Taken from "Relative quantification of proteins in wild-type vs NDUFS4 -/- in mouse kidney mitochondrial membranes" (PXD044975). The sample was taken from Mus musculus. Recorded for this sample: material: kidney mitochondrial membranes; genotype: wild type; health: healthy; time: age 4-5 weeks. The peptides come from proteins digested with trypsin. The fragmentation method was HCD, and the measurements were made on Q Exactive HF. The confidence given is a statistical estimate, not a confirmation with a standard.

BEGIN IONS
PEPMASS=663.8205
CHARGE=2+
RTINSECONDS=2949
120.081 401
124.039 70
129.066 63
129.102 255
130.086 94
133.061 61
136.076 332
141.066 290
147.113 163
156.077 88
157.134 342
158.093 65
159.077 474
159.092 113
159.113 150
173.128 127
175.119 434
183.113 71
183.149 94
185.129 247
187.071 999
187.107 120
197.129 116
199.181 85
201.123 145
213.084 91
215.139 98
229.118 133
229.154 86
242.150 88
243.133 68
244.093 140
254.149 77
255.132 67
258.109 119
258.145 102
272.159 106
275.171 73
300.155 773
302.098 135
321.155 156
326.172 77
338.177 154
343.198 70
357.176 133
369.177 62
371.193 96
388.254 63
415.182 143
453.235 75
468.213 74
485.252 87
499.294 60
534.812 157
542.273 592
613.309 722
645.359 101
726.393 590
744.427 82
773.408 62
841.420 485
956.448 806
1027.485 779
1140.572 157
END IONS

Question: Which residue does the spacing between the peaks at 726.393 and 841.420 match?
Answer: The match is aspartate (D): gap 115.027, residue mass 115.027.

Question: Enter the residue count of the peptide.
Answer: It has 12 residues.

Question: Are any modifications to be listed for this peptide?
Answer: Modifications to report: none.

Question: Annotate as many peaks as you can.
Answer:
y1+	175.119
y3+	485.252
y4+	542.273
y5+	613.309
y6+	726.393
y7+	841.420
y8+	956.448
y9+	1027.485
y10+	1140.572
b2+	187.071
b3+	300.155
b4+	371.193
y1-NH3+	158.093
y2-NH3+	321.155
b5-H2O+	468.213
a2+	159.077
a3+	272.159
a4+	343.198
AG internal	129.066
LA-CO internal	157.134
LA internal	185.129
DL-CO internal	201.123
EL-CO internal	215.139
DL internal	229.118
LAG internal	242.150
EL internal	243.133
ADD internal	302.098
DLAG internal	357.176
LADD internal	415.182
imm F	120.081
imm Y	136.076

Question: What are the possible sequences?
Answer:
1. GELADDLAGFYR (99%)

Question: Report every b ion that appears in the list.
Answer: b2, b3 and b4.

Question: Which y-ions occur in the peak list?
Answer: y1, y3, y4, y5, y6, y7, y8, y9 and y10.

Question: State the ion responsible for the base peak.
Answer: m/z 187.071 is due to b2+, that is, the first 2 residues (GE), charge 1+.